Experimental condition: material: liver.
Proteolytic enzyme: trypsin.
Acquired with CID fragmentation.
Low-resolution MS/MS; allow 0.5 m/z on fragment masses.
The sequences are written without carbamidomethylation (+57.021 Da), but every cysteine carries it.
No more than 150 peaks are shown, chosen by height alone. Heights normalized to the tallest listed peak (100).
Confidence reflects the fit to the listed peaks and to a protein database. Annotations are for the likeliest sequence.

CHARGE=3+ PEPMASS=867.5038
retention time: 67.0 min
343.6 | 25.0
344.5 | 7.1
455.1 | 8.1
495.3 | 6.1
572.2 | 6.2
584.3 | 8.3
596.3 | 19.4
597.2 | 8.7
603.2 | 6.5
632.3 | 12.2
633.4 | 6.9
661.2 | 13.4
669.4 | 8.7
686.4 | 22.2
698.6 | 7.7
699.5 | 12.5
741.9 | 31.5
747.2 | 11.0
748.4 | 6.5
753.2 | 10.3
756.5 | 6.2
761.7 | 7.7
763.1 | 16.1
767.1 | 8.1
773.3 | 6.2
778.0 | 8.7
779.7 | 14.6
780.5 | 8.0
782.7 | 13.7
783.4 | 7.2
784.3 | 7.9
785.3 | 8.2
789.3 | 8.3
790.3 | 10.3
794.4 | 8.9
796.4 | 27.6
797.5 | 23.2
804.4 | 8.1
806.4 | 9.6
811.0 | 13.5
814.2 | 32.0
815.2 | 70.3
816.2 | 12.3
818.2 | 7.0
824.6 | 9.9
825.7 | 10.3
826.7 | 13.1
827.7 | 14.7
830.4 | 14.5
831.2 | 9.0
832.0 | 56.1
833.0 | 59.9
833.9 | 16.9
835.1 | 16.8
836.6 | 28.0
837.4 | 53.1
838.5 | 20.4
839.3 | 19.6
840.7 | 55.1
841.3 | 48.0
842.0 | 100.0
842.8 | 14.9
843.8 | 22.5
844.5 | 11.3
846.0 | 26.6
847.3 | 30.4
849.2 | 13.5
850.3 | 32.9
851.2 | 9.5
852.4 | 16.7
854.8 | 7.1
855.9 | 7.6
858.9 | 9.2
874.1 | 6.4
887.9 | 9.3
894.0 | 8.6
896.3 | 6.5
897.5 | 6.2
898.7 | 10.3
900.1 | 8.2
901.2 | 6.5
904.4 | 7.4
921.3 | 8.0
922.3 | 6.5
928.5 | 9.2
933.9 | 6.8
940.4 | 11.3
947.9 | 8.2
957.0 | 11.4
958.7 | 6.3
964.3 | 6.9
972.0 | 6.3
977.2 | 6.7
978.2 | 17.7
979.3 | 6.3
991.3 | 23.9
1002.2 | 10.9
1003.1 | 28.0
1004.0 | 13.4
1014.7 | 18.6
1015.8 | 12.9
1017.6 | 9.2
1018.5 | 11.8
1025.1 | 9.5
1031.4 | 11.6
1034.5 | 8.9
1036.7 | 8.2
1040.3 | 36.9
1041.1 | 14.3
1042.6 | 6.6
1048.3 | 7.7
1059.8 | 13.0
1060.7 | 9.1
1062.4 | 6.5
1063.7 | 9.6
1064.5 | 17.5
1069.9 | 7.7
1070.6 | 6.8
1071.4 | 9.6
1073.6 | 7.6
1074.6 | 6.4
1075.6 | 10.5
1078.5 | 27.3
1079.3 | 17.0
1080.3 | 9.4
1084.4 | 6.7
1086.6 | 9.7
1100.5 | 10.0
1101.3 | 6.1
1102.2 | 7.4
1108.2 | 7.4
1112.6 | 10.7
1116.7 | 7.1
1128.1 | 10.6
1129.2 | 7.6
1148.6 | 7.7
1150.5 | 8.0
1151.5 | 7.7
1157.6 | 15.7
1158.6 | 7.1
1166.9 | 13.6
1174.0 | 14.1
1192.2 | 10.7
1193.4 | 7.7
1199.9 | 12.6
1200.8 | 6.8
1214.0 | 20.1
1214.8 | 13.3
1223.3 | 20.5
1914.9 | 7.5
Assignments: b(5) or b(12)(2+) 596.3, y(5)-NH3 or y(20)(3+) 669.4, y(5) 686.4, y(23)(3+) 778.0, y(6)-H2O 783.4, y(6)-NH3 784.3, b(7) 806.4, b(18)-H2O(2+) 842.0, y(20)(2+) 1003.1, y(21)(2+) 1059.8, y(9) 1070.6, b(11) 1078.5, b(24)(2+) or y(24)-H2O(2+) 1214.0
First choice: RINVLPLGSGAIAGNPLGVDRELLR (0.99)
Modified residues: none
Calculated mass: 2599.4922 Da
Precursor mass error: -1.0 ppm
Matched intensity: 13%
Backbone bonds with an ion: 7 of 24
Observed mass: 2599.490 Da
Order taken from the database: R1-I2, N3-V4, P6-L7, G8-A11, I12-P16, L17-D20, R21-R25